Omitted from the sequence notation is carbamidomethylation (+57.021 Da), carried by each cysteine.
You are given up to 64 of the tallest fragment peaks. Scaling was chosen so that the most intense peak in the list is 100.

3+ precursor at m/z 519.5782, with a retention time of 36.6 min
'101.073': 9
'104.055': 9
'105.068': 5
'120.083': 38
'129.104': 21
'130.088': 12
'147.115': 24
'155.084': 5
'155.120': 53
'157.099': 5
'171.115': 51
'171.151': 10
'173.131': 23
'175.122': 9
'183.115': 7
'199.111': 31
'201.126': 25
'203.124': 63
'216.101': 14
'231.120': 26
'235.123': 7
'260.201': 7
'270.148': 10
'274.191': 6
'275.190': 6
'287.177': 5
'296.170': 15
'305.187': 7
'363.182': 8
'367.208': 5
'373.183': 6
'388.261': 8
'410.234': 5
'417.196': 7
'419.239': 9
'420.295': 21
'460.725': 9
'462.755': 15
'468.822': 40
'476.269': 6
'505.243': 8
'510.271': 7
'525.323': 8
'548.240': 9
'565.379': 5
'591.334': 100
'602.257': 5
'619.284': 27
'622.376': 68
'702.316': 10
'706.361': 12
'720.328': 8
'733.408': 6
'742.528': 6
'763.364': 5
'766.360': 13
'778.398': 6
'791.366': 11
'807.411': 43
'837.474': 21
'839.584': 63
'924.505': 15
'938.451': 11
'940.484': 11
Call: RMEMATAFNNSER
Confidence: near certain, 99%
Calculated mass: 1555.6871 Da | Precursor mass error: +16.4 ppm | Intensity explained: 15% | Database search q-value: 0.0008 | Precursor neutral mass: 1555.713 Da
Matched peaks: {"imm. M": 104.055, "imm. F": 120.083, "y1": 175.122, "b3": 417.196, "y4": 505.243, "b4": 548.240, "y5-NH3": 602.257, "y5": 619.284, "b6-H2O": 702.316, "b6": 720.328, "y6": 766.360, "b7": 791.366, "y8": 938.451}

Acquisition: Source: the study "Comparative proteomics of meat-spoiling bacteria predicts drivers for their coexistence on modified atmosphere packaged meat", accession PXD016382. Sample conditions: material: bacterial cells; medium: meat simulation medium; time: exponential growth phase. Digestion of the proteins employed trypsin. Run on Q Exactive HF-X, fragmented with HCD.